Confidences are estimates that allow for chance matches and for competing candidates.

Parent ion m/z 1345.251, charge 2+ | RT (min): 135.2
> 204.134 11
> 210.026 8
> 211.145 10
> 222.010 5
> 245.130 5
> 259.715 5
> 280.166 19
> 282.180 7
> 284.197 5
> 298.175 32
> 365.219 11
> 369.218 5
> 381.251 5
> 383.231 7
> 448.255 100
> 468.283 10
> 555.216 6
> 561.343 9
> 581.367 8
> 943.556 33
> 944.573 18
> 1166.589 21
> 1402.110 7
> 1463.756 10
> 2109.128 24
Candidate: AVLPLSPPSSAGGSGLQAGVPIATIPFGK
Assignment confidence: 0.90
Not ruled out: none in contention
Molecular formula: C123H201N31O36
Matched intensity: 72%
Cleavages seen: 7 of 28
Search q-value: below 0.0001
Peak labels:
> 204.134 11 "y2"
> 210.026 8 "none"
> 211.145 10 "internal LP"
> 222.010 5 "none"
> 245.130 5 "internal PF"
> 259.715 5 "none"
> 280.166 19 "internal PLS-H2O"
> 282.180 7 "internal PIA"
> 284.197 5 "b3"
> 298.175 32 "internal PLS"
> 365.219 11 "none"
> 369.218 5 "none"
> 381.251 5 "b4"
> 383.231 7 "internal PIAT"
> 448.255 100 "y4"
> 468.283 10 "none"
> 555.216 6 "none"
> 561.343 9 "y5"
> 581.367 8 "b6"
> 943.556 33 "y9"
> 944.573 18 "none"
> 1166.589 21 "none"
> 1402.110 7 "none"
> 1463.756 10 "none"
> 2109.128 24 "y23"

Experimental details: The study covers Leishmania tarentolae and Trypanosoma cruzi cruzi. The digesting enzyme was trypsin. MS/MS on Q Exactive, fragmentation by HCD.